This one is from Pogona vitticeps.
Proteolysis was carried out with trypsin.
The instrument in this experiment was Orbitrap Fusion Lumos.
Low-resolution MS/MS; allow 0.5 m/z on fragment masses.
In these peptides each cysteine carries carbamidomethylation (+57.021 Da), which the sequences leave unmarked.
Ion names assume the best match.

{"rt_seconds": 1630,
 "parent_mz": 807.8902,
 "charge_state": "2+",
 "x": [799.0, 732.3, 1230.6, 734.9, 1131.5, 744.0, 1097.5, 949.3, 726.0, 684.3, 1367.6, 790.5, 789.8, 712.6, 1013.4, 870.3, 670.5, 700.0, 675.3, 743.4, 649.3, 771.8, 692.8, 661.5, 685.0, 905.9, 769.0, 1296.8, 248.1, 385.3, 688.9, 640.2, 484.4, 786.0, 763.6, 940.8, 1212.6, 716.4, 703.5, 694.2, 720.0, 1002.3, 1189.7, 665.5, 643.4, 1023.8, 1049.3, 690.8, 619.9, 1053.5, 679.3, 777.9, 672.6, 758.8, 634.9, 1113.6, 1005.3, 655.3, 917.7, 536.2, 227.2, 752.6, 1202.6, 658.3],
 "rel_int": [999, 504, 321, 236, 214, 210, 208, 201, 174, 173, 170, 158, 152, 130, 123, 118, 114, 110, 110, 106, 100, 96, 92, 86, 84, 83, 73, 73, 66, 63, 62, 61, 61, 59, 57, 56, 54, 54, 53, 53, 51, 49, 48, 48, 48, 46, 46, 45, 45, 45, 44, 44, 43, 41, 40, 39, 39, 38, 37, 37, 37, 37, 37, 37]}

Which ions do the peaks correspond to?
y2 (248.1); y3 (385.3); y4 (484.4); y11 2+ (649.3); b6-NH3 (655.3); y12 2+ (692.8); y13 2+ (743.4); parent-H2O 2+ (799.0); b9 (1002.3); y9-H2O (1053.5); b10-H2O (1113.6); b10 (1131.5); a11 (1202.6); b11-H2O (1212.6); b11 (1230.6); b12 (1367.6)

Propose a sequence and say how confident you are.
ETSPEQRSSEVHTK
Confidence in the match: high
Lower-ranked matches: none in contention